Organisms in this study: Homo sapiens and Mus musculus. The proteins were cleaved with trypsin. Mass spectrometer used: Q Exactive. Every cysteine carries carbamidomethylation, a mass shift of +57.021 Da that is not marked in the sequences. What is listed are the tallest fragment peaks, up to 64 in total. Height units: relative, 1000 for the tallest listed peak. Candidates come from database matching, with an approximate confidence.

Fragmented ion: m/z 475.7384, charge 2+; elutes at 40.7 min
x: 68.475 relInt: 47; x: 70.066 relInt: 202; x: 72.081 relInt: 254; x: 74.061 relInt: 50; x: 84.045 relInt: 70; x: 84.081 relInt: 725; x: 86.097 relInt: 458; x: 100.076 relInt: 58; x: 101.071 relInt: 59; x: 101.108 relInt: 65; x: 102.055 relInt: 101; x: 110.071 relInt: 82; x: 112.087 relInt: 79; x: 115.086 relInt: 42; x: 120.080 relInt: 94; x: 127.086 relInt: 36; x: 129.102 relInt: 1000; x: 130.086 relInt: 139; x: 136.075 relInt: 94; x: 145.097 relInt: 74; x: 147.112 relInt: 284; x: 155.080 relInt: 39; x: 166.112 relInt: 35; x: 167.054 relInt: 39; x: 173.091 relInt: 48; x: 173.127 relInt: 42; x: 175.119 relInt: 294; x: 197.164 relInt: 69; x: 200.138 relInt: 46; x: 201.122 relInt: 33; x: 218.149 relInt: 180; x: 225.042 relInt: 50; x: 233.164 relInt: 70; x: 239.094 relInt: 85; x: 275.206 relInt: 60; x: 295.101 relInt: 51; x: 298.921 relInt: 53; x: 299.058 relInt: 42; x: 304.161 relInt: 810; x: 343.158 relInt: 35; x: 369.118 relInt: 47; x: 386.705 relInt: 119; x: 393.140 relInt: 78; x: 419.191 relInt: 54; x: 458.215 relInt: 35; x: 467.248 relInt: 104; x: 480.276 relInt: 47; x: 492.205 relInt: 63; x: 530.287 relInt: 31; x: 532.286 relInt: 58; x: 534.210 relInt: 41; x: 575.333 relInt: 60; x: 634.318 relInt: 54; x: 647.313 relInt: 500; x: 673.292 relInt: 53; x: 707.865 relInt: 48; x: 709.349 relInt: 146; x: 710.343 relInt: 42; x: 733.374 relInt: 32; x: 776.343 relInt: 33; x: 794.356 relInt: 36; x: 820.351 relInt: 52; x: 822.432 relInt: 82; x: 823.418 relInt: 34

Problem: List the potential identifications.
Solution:
1. LFRDDER, 90%

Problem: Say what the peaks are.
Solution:
175.119	y1
304.161	y2
419.191	y3
534.210	y4
532.286	b4
647.313	b5
673.292	y5-NH3
820.351	y6-NH3
233.164	a2
84.045	E-H2O immonium
86.097	L/I immonium
102.055	E immonium
112.087	R-NH3 immonium
120.080	F immonium

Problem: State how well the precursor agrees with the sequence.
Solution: A theoretical m/z of 475.7381 puts the error at +0.5 ppm.

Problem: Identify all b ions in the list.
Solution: b4 and b5.